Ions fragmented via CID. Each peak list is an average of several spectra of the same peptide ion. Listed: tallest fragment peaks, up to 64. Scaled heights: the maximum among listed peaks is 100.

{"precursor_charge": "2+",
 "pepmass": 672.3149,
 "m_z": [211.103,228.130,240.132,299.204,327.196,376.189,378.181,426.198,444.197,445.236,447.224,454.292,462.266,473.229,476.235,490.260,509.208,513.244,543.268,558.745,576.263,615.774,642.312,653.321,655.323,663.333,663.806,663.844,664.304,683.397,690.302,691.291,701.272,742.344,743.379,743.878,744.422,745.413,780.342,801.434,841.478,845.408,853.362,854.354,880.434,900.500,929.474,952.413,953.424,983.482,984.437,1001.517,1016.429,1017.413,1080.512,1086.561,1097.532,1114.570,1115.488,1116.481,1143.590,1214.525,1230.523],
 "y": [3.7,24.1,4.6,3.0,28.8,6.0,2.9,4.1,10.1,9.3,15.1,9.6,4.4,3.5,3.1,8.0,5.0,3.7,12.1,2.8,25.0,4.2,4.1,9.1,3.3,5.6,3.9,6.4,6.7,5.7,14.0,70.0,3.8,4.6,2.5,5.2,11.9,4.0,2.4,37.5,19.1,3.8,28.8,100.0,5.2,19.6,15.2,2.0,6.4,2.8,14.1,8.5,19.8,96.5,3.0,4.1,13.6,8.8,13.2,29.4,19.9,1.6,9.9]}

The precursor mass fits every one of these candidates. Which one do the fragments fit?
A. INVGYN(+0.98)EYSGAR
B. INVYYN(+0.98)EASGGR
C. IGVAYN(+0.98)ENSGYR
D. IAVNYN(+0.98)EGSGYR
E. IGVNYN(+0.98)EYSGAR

Answer: B
Per candidate, the matched b and y ions number 8 for A, 14 for B, 2 for C, 2 for D and 2 for E.

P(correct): 99%
Matched peaks:
854.354	y(8)
1017.413	y(9)
691.291	y(7)
1116.481	y(10)
327.196	b(3)
576.263	y(6)
228.130	b(2)
447.224	y(5)
1230.523	y(11)
653.321	b(5)
490.260	b(4)
376.189	y(4)
509.208	y(9)++
462.266	a(4)
426.198	int. VYY
211.103	b(2)-NH3
473.229	b(4)-NH3
299.204	a(3)
558.745	y(10)++